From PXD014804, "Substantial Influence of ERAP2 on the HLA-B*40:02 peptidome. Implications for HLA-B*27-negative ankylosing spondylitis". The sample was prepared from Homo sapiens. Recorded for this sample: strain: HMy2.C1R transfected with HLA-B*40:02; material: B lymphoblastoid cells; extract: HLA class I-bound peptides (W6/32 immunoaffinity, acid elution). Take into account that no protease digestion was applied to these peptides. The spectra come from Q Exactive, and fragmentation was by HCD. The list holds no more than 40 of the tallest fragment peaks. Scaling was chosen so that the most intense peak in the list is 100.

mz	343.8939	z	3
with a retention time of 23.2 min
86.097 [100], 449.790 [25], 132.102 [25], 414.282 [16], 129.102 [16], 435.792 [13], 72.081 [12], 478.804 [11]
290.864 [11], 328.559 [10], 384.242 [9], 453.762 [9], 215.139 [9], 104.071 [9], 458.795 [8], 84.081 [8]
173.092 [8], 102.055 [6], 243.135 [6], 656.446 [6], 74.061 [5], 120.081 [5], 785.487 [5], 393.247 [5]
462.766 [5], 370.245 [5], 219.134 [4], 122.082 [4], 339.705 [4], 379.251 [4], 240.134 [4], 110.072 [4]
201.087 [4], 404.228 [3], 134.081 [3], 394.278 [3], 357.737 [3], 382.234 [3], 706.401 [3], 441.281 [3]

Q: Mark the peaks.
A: y1 (132.102), y7²⁺ (394.278), y8²⁺ (458.795), b2 (243.135), b7 (785.487), b7²⁺ (393.247), b8²⁺ (449.790), b7-H2O²⁺ (384.242), b8-NH3²⁺ (441.281), a2 (215.139), Imm-K-NH3 (84.081), Imm-L/I (86.097), Imm-E (102.055)

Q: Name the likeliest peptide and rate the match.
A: {"LEKKSKAII": "95%"}

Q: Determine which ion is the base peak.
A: m/z 86.097 is assigned as Imm-L/I, that is, the immonium ion of leucine or isoleucine.